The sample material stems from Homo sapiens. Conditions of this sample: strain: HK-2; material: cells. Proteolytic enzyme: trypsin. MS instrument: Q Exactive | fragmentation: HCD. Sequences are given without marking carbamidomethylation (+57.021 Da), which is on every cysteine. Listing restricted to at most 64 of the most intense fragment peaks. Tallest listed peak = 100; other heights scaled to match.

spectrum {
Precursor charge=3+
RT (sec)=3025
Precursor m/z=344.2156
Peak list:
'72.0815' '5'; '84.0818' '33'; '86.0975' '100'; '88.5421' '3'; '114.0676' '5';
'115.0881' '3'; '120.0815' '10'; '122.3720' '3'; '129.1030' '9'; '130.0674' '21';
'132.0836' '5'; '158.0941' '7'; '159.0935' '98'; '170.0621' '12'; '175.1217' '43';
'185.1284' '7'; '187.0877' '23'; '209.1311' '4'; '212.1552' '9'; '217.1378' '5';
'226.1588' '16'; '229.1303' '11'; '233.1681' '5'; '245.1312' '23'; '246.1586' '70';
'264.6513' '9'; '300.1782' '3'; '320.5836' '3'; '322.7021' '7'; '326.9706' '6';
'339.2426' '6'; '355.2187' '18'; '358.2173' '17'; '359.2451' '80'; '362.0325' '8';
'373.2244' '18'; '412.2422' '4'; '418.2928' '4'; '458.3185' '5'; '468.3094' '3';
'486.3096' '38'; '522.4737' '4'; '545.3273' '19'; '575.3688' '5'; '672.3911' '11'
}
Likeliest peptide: KPFLWLAR (confidence 0.99)
PTMs: none | Chemical formula: C52H79N13O9 | Monoisotopic mass: 1029.6124 Da | Explained intensity: 80% | Backbone bonds with an ion: 6 of 7 | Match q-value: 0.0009 | Precursor neutral mass: 1029.625 Da | Termini: one end was not made by the enzyme | Stretches of unproven order: K1-P2
Identified fragments: y1 = 175.1217, y2 = 246.1586, y3 = 359.2451, y4 = 545.3273, b2 = 226.1588, b3 = 373.2244, b4 = 486.3096, b5 = 672.3911, y1-NH3 = 158.0941, y2-NH3 = 229.1303, y4-NH3++ = 264.6513, b2-NH3 = 209.1311, b3-H2O = 355.2187, b4-H2O = 468.3094, a4 = 458.3185, int(PF-CO) = 217.1378, int(PF) = 245.1312, int(PFL) = 358.2173, imm. K-NH3 = 84.0818, imm. L/I = 86.0975, imm. F = 120.0815, imm. W = 159.0935